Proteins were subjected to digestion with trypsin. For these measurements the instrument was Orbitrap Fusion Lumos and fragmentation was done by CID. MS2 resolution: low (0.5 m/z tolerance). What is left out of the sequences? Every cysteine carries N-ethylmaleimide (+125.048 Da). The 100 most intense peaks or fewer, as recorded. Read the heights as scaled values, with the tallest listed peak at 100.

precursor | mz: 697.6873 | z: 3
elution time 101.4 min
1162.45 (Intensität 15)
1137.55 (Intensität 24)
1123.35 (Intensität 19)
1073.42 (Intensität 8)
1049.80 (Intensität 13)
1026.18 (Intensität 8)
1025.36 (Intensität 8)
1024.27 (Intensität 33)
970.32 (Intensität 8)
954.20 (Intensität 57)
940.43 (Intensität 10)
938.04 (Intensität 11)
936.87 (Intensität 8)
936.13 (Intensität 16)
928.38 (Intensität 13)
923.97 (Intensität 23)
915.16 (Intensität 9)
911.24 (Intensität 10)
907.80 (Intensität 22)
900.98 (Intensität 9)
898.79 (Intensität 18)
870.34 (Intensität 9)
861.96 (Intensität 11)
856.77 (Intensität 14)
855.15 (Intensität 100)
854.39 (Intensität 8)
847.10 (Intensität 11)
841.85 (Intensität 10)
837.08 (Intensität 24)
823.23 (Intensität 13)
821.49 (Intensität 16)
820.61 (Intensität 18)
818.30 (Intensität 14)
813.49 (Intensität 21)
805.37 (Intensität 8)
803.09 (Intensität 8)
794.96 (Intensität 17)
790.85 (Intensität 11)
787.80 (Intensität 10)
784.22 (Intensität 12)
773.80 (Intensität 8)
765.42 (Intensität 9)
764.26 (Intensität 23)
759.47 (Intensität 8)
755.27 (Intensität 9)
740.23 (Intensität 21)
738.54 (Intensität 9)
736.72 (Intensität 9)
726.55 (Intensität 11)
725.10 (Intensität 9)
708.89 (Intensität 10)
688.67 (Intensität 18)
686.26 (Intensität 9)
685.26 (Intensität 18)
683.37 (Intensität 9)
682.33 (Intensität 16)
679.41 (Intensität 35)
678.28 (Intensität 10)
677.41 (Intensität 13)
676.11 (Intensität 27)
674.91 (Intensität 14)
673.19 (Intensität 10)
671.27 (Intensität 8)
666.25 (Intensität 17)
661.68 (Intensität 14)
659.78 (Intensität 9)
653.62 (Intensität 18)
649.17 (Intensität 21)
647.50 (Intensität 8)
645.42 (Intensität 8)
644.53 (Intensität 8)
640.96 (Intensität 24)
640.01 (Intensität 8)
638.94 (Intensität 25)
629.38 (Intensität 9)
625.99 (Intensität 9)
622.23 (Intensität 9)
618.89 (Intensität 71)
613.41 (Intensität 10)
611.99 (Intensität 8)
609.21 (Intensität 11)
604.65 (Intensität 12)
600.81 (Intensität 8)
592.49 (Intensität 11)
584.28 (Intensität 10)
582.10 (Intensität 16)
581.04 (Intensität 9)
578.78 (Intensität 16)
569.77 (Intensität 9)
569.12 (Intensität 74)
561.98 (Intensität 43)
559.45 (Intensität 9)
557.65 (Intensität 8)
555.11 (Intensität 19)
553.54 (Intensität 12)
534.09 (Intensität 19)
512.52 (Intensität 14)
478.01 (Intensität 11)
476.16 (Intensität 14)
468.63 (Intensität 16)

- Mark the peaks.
  y4 (476.16), y6 +TY (740.23), y7 +D (855.15), y8 +V (954.20), y9^2 +L (534.09), y12^2 +CTL (755.27), y13^2 +A (790.85), b5 (582.10), b7 +CT (911.24), b8 +L (1024.27), b8^2 (512.52), b9^2 +L (569.12), b10^2 +V (618.89), b11^2 +D (676.11), b8 isotope (1025.36)

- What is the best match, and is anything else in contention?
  {"LYPHACTLLVDTYDTLK": "99%"}